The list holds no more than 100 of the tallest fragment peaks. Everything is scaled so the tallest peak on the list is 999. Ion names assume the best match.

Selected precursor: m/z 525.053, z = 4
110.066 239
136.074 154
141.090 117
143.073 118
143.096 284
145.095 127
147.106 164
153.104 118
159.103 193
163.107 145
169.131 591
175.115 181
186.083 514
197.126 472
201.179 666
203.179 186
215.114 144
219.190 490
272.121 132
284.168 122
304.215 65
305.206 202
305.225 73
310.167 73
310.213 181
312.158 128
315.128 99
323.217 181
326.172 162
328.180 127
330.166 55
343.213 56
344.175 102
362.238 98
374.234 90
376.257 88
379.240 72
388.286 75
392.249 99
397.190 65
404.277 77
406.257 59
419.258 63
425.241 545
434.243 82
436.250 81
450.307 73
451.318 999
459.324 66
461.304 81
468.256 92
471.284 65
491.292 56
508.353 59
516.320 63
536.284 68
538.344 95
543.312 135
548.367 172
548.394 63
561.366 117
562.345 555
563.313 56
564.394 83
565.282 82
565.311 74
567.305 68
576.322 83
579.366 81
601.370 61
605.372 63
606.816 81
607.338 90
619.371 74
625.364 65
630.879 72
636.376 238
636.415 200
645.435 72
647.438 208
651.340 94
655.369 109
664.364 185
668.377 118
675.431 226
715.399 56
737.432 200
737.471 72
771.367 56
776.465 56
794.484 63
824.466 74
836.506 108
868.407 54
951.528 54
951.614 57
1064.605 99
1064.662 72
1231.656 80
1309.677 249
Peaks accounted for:
562.345,b_3
425.241,y_4-17
1309.677,y_12
675.431,b_4
647.438,a_4
175.115,y_1
326.172,y_6-17^2
668.377,y_6
392.249,b_1
651.340,y_6-17
606.816,y_11^2
824.466,y_7
563.313,y_10^2
343.213,y_3
Leading candidate: (itraq8)-SLGLIPSVSDRPEVPAR (fairly confident)
Modifications: an iTRAQ 8-plex tag on the N-terminus
Elemental formula: C85[13C]7H157N26[15N]O28
Calculated monoisotopic mass: 2096.1897 Da
Intensity explained: 18%
Cleavages seen: 10 of 16

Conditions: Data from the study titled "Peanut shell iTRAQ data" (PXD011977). In terms of species, the sample is from Arachis hypogaea. The sample: run type: fraction series; material: shell; extract: high-pH reversed-phase peptide fraction; itraq channels: mixed treatment conditions. Proteins were digested with trypsin. The data come from TripleTOF 5600.